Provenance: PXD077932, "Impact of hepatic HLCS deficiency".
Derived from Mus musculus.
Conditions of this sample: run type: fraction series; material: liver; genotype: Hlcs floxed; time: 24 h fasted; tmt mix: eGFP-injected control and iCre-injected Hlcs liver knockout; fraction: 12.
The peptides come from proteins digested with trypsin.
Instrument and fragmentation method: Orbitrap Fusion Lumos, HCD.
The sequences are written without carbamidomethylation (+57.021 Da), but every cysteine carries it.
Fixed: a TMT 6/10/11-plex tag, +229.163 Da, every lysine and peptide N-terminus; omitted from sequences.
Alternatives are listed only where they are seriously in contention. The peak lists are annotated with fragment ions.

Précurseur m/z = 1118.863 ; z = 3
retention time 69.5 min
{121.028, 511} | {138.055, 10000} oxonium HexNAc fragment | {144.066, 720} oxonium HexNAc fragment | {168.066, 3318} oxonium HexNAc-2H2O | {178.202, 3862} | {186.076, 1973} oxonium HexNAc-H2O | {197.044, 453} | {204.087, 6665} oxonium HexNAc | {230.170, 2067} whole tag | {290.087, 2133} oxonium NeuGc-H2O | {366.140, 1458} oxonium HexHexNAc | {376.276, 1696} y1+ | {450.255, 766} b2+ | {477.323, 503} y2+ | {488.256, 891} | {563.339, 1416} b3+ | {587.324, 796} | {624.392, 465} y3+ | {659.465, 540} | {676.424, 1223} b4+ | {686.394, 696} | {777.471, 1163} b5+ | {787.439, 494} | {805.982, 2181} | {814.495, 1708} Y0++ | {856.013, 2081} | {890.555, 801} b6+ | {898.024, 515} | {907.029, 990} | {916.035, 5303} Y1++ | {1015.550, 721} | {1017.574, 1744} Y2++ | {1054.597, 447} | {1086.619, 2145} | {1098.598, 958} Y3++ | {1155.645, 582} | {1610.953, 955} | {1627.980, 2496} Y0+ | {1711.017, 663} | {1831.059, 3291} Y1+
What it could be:
- GYLLTLN(HexNAc3Hex5NeuGc1)FTK - 90%
Chemical formula: C137[13C]8H234N18[15N]2O68
Intensity explained: 73%
Cleavages seen: 8 of 9
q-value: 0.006
Source protein: Lysosome-associated membrane glycoprotein 1 (Lamp1, P11438)
Position in protein: 91-100
Order not fixed by the main ion series: G1-Y2